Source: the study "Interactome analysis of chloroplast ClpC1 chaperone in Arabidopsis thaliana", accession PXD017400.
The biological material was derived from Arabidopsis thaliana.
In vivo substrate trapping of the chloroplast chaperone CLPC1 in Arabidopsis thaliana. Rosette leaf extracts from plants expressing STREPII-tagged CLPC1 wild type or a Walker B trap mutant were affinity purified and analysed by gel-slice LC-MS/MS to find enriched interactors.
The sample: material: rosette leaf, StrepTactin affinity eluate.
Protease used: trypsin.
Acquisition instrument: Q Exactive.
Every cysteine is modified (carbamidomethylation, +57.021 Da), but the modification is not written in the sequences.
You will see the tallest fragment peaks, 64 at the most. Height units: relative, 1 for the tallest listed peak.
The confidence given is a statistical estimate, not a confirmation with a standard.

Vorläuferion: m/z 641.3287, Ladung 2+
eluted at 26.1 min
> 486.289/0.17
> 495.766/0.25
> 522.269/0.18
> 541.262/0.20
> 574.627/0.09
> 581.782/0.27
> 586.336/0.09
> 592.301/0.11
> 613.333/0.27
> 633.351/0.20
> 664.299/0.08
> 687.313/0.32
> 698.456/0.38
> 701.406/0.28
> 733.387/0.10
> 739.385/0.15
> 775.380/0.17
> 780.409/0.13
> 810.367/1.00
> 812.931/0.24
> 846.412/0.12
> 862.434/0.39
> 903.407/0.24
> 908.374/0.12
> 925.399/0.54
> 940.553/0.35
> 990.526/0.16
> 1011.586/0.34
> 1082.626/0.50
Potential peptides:
- SGFKEDFNPLK 99%
Elemental formula: C59H88N14O18 | Calculated monoisotopic mass: 1280.6401 Da | Matched intensity: 22% | Cleavages seen: 5 of 10
Interpreted peaks: b8 (925.40), y7 (862.43), y8++ (495.77), y8 (990.53), b8-NH3 (908.37), y6 (733.39), b6 (664.30)